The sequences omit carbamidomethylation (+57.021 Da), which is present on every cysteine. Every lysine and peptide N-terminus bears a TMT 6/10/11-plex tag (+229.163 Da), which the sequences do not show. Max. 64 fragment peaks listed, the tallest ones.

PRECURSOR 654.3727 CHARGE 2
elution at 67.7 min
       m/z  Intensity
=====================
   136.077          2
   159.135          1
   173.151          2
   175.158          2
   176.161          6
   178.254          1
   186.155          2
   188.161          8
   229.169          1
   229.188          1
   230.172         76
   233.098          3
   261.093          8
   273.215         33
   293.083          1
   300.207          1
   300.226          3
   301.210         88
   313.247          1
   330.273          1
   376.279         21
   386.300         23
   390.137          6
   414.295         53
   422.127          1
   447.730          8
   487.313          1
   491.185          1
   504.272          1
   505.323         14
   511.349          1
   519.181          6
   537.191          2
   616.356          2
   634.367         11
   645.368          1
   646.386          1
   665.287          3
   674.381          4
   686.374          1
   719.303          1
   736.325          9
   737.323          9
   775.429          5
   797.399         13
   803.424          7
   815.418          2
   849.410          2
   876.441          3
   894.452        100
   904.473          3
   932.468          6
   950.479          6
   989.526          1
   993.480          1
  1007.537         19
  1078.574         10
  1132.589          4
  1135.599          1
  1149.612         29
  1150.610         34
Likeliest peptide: ALPM(+31.99)EEK 0.90
Share of listed intensity explained: 78%
Bond coverage: 6 of 6
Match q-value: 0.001
Source protein: Co-chaperonin GroES (groES, B8FNT6)
Residues: 14-20
Order not shown by the fragments: none
Peak identities: cleaved tag 230.172 | internal PM(+31.99)-CO 233.098 | internal PM(+31.99) 261.093 | a1 273.215 | internal M(+31.99)E 293.083 | b1 301.210 | y1 376.279 | a2 386.300 | internal PM(+31.99)E 390.137 | b2 414.295 | internal M(+31.99)EE 422.127 | y5 2+ 447.730 | y2-H2O 487.313 | y6 2+ 504.272 | y2 505.323 | b3 511.349 | internal PM(+31.99)EE 519.181 | y3-H2O 616.356 | y3 634.367 | p-H2O 2+ 645.368 | a4 646.386 | b4 674.381 | a5 775.429 | y4 797.399 | b5 803.424 | y5-H2O 876.441 | y5 894.452 | a6 904.473 | b6 932.468 | y6-H2O 989.526 | y6 1007.537

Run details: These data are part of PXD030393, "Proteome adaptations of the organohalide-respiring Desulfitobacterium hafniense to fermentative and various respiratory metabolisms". The sample originates from Desulfitobacterium hafniense DCB-2. The sample was digested using trypsin. The mass spectrometer used was Orbitrap Fusion Lumos, with HCD as the fragmentation method.